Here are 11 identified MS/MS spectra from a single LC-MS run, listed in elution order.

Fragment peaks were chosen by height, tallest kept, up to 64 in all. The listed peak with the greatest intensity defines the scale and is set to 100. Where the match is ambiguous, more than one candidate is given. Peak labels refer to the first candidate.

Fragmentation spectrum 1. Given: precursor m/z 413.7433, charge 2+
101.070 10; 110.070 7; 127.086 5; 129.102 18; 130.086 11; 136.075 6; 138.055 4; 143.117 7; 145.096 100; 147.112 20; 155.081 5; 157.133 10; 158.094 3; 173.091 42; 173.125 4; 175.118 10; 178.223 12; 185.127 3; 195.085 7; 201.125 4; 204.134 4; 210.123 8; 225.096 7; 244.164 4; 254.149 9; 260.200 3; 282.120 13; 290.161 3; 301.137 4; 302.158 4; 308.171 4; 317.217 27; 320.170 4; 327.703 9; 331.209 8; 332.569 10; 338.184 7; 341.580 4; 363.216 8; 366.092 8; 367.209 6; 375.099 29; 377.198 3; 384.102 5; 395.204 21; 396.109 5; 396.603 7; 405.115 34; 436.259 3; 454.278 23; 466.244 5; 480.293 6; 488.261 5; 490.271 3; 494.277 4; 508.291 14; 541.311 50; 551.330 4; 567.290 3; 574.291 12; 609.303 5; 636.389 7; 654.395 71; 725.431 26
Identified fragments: [(147.112, "y1+ +K"), (260.200, "y2+ +L"), (317.217, "y3+ +G"), (454.278, "y4+ +H"), (541.311, "y5+ +S"), (654.395, "y6+ +L"), (327.703, "y6++"), (725.431, "y7+ +A"), (363.216, "y7++"), (173.091, "b2+ +TA"), (567.290, "b6+"), (129.102, "y1-H2O+"), (130.086, "y1-NH3+"), (636.389, "y6-H2O+"), (155.081, "b2-H2O+"), (145.096, "a2+"), (157.133, "int(AL-CO)"), (185.127, "int(AL)"), (201.125, "int(LS)"), (282.120, "int(SHG)"), (308.171, "int(HGL)"), (320.170, "int(LSH-H2O)"), (338.184, "int(LSH)"), (395.204, "int(LSHG)"), (110.070, "H immonium")]
Top candidate: TALSHGLK
Match confidence: 99%
Explained intensity: 63% | Neutral mass: 825.472 Da | Residues whose order the peaks leave open: none

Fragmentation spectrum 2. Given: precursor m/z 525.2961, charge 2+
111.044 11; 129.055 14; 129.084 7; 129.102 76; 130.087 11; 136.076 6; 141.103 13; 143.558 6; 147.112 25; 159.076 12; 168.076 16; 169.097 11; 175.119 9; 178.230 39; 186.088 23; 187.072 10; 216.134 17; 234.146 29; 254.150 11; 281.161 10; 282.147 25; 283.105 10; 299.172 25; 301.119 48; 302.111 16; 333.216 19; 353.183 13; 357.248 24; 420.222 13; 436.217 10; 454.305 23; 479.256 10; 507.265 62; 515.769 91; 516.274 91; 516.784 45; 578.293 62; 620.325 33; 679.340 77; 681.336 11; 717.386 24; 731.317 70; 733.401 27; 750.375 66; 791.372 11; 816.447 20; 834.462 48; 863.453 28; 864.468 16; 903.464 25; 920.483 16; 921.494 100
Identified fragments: [(147.112, "y1+ +K"), (234.146, "y2+ +S"), (333.216, "y3+ +V"), (620.325, "y6+ +TAD"), (733.401, "y7+ +L"), (834.462, "y8+ +T"), (921.494, "y9+ +S"), (216.134, "b2+ +KS"), (717.386, "b7+"), (816.447, "b8+ +V"), (903.464, "b9+ +S"), (129.102, "y1-H2O+"), (130.087, "y1-NH3+"), (299.172, "b3-H2O+"), (516.784, "parent-NH3++")]
Top candidate: KSTLTADVSK
Match confidence: 99%
Explained intensity: 34% | From protein: Uncharacterized protein (I4F81_006697, A0ACC3C2W1) | Neutral mass: 1048.578 Da | Residues whose order the peaks leave open: T5-D7
Likely co-fragmented peptide: QGLATASTGSR (2+), giving y1+ 175.119, b2+ 186.088, y4+ 420.222, y6+ 578.293, y7+ 679.340, y8+ 750.375, y9+ 863.453, y10+ 920.483

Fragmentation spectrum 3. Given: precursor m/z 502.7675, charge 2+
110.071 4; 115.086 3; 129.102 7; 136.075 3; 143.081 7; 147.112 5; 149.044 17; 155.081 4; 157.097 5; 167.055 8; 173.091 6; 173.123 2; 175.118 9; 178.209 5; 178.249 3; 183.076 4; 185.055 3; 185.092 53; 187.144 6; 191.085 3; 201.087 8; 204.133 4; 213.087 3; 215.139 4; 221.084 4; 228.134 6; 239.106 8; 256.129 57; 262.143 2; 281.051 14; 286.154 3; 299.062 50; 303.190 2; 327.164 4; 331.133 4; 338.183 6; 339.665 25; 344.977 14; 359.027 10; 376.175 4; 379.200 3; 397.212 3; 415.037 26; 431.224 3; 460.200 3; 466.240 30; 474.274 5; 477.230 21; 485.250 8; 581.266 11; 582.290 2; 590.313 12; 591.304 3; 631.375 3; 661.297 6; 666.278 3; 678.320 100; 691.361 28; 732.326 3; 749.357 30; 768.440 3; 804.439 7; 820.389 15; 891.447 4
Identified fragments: [(147.112, "y1+ +K"), (477.230, "y4+ +TND"), (590.313, "y5+ +I"), (691.361, "y6+ +T"), (804.439, "y7+ +I"), (201.087, "b2+ +EA"), (129.102, "y1-H2O+"), (460.200, "y4-NH3+"), (183.076, "b2-H2O+"), (173.091, "a2+")]
Top candidate: EAITITNDK
Match confidence: 90%
Explained intensity: 14% | Neutral mass: 1003.520 Da | Residues whose order the peaks leave open: E1-A2, T6-D8

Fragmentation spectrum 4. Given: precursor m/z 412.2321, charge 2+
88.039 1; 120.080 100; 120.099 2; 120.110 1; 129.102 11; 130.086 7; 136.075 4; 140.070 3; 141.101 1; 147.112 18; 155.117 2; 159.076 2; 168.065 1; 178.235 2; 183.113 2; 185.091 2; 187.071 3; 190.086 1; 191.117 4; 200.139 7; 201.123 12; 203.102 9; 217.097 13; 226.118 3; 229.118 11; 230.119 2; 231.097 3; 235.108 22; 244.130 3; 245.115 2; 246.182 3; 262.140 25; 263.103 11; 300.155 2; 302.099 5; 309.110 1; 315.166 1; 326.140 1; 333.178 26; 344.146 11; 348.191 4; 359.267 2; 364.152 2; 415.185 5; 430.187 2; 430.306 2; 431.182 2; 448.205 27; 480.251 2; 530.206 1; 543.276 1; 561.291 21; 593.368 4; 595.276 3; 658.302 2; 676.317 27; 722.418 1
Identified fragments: [(147.112, "y1+ +K"), (246.182, "y2+ +V"), (359.267, "y3+ +L"), (430.306, "y4+ +A"), (593.368, "y5+ +Y"), (722.418, "y6+ +E"), (231.097, "b2+ +TE"), (129.102, "y1-H2O+"), (130.086, "y1-NH3+"), (203.102, "a2+"), (136.075, "Y immonium")]
Top candidate: TEYALVK
Match confidence: 90%
Explained intensity: 14% | From protein: Uncharacterized protein (I4F81_007777, A0ACC3C5V8) | Neutral mass: 822.450 Da | Residues whose order the peaks leave open: none

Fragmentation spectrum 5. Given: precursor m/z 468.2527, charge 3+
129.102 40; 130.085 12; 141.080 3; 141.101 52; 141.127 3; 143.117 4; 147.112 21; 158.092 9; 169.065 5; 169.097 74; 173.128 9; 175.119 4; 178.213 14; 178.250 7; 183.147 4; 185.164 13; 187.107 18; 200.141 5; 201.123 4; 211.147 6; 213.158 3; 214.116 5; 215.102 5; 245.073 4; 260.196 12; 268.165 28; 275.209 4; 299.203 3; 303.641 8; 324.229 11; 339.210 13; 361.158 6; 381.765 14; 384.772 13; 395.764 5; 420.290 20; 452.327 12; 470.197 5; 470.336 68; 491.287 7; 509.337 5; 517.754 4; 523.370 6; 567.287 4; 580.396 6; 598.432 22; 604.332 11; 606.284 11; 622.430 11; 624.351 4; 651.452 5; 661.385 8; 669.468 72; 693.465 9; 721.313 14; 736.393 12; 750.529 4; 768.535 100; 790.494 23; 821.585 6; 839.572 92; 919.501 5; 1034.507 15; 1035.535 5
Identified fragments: [(147.112, "y1+ +K"), (275.209, "y2+ +K"), (491.287, "y4+ +TD"), (661.385, "y6+ +GI"), (1034.507, "y9+ +DEE"), (517.754, "y9++"), (567.287, "y10++ +V"), (130.085, "y1-NH3+"), (187.107, "y3-NH3++"), (129.102, "a2+")]
Top candidate: GVLVDEEGITDKK
Match confidence: 90%
Explained intensity: 13% | Neutral mass: 1401.736 Da | Residues whose order the peaks leave open: G1-L3, D5-E7, G8-I9, T10-D11

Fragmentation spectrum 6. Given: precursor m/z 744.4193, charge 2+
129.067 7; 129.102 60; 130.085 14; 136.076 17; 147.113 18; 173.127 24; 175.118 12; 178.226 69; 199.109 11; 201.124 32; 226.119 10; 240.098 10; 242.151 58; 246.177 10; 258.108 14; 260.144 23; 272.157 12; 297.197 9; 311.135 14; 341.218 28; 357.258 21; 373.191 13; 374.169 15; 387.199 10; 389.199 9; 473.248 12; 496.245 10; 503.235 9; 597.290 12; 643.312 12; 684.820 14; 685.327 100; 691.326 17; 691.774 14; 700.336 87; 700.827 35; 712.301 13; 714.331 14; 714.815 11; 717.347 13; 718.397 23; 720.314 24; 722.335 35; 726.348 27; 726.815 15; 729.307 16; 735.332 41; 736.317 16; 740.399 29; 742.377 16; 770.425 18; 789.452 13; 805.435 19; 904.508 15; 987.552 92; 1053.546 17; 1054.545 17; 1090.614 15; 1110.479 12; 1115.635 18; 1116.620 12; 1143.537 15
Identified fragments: [(147.113, "y1+ +K"), (789.452, "y7+"), (987.552, "y9+ +PT"), (1115.635, "y10+ +K"), (129.067, "b2+ +AG"), (242.151, "b3+ +I"), (373.191, "b4+ +M"), (770.425, "b8+"), (129.102, "y1-H2O+"), (130.085, "y1-NH3+")]
Top candidate: AGIMKPTAPFEVVK
Match confidence: 99%
Explained intensity: 22% | From protein: Uncharacterized protein (I4F81_011886, A0ACC3CHN7) | Neutral mass: 1486.824 Da | Residues whose order the peaks leave open: A1-G2, P6-T7, P9-V13

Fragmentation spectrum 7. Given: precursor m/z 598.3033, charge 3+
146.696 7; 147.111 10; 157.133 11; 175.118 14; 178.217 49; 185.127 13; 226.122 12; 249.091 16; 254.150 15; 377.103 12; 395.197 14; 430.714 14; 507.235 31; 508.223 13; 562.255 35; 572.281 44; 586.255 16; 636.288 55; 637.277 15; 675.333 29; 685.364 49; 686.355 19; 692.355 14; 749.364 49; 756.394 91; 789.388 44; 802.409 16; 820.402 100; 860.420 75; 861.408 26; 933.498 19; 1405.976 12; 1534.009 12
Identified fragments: [(175.118, "y1+ +R"), (507.235, "y4+ +QGM[+15.9949]"), (636.288, "y5+ +E"), (749.364, "y6+ +I"), (820.402, "y7+ +A"), (933.498, "y8+ +I"), (249.091, "b2+ +M[+15.9949]T"), (562.255, "b5+ +AEL"), (675.333, "b6+ +I"), (789.388, "b7+ +N"), (860.420, "b8+ +A"), (572.281, "y5-CH4SO+"), (685.364, "y6-CH4SO+")]
Top candidate: M[+15.9949]TAELINAIAIEQGM[+15.9949]R
Match confidence: 99%
Explained intensity: 59% | Neutral mass: 1791.888 Da | Residues whose order the peaks leave open: M1-T2, A3-L5, Q13-M15

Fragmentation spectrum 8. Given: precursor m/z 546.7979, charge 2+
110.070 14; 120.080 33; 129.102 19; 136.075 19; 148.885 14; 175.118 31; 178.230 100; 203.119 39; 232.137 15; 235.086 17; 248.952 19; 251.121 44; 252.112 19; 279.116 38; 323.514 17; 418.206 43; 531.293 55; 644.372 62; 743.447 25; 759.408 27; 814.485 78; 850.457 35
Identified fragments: [(175.118, "y1+ +R"), (232.137, "y2+ +G"), (418.206, "y4+ +GE"), (531.293, "y5+ +L"), (644.372, "y6+ +I"), (743.447, "y7+ +V"), (814.485, "y8+ +A"), (279.116, "b2+ +FM"), (251.121, "a2+"), (120.080, "F immonium")]
Top candidate: FMAVILGEGR
Match confidence: 99%
Explained intensity: 56% | From protein: Uncharacterized protein (I4F81_009290, A0ACC3C967) | Neutral mass: 1091.581 Da | Residues whose order the peaks leave open: F1-M2, G7-E8

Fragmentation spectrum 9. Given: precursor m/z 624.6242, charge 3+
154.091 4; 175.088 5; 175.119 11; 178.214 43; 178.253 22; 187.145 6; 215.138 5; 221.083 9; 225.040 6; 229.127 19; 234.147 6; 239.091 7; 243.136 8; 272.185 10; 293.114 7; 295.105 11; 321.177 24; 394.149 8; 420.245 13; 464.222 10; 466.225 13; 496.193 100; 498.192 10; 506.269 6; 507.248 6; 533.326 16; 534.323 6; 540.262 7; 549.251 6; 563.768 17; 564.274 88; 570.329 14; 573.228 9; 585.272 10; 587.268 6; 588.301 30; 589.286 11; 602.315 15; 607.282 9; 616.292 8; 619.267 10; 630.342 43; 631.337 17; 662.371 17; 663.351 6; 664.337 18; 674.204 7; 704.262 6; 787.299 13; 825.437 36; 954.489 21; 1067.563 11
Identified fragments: [(234.147, "y2+ +SK"), (321.177, "y3+ +S"), (420.245, "y4+ +V"), (533.326, "y5+ +L"), (662.371, "y6+ +E"), (825.437, "y7+ +Y"), (954.489, "y8+ +E"), (1067.563, "y9+ +L"), (704.262, "b6+"), (787.299, "b7-H2O+")]
Top candidate: IDDDNMTLEYELVSSK
Match confidence: 99%
Explained intensity: 20% | Neutral mass: 1870.851 Da | Residues whose order the peaks leave open: I1-M6, S15-K16

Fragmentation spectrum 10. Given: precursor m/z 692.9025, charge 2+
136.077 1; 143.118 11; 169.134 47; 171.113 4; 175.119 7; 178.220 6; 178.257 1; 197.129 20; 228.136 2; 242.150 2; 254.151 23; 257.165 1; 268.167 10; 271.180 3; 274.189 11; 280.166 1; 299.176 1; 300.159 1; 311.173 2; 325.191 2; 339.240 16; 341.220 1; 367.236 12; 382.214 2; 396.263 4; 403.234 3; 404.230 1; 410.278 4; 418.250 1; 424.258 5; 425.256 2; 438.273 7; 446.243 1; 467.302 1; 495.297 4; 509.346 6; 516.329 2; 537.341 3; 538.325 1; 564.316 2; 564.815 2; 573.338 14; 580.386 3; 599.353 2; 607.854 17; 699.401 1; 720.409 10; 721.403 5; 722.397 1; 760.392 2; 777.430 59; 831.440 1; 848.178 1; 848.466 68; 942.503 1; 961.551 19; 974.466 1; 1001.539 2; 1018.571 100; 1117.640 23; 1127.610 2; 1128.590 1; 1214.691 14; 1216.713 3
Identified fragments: [(175.119, "y1+ +R"), (274.189, "y2+ +V"), (403.234, "y3+ +E"), (573.338, "y5+ +GI"), (720.409, "y6+ +F"), (777.430, "y7+ +G"), (848.466, "y8+ +A"), (961.551, "y9+ +L"), (1018.571, "y10+ +G"), (1117.640, "y11+ +V"), (1214.691, "y12+ +P"), (607.854, "y12++"), (171.113, "b2+ +GL"), (268.167, "b3+ +P"), (367.236, "b4+ +V"), (424.258, "b5+ +G"), (537.341, "b6+ +L"), (257.165, "y2-NH3+"), (831.440, "y8-NH3+"), (1001.539, "y10-NH3+"), (143.118, "a2+"), (339.240, "a4+"), (396.263, "a5+"), (509.346, "a6+"), (169.134, "int(PV-CO)"), (197.129, "int(PV)"), (242.150, "int(GLA)"), (254.151, "int(PVG)"), (300.159, "int(GIE)"), (341.220, "int(VGLA)"), (438.273, "int(PVGLA)"), (495.297, "int(PVGLAG)")]
Top candidate: GLPVGLAGFGIEVR
Match confidence: 99%
Explained intensity: 89% | From protein: Uncharacterized protein (I4F81_008438, A0ACC3C7G6) | Neutral mass: 1383.790 Da | Residues whose order the peaks leave open: G1-L2, G10-I11

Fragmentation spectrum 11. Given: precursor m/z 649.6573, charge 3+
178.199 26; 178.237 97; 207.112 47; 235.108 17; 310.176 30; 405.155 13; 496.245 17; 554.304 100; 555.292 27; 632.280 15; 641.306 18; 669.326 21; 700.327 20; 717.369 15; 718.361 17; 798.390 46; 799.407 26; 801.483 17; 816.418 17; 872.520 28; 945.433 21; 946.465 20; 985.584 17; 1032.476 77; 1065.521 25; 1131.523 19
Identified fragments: [(310.176, "y2+ +YK"), (554.304, "y4+ +PF"), (669.326, "y5+ +D"), (945.433, "y7+ +FE"), (1032.476, "y8+ +S"), (1131.523, "y9+ +V"), (717.369, "b7+"), (816.418, "b8+ +V"), (496.245, "b5-NH3+"), (700.327, "b7-NH3+"), (799.407, "b8-NH3+"), (207.112, "int(SF-CO)"), (235.108, "int(SF)")]
Top candidate: QLAAEFGVVSFEDPFYK
Match confidence: 90%
Explained intensity: 54% | From protein: Uncharacterized protein (I4F81_001971, A0ACC3BN95) | Neutral mass: 1945.950 Da | Residues whose order the peaks leave open: Q1-G7, F11-E12, P14-F15, Y16-K17

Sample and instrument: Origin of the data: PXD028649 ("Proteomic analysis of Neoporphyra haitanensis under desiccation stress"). The sample was obtained from Pyropia haitanensis. Conditions of this sample: material: thalli; treatment: desiccation to 5% relative water content. The protease used was trypsin. Note that the data were acquired on Orbitrap Fusion Lumos with HCD fragmentation.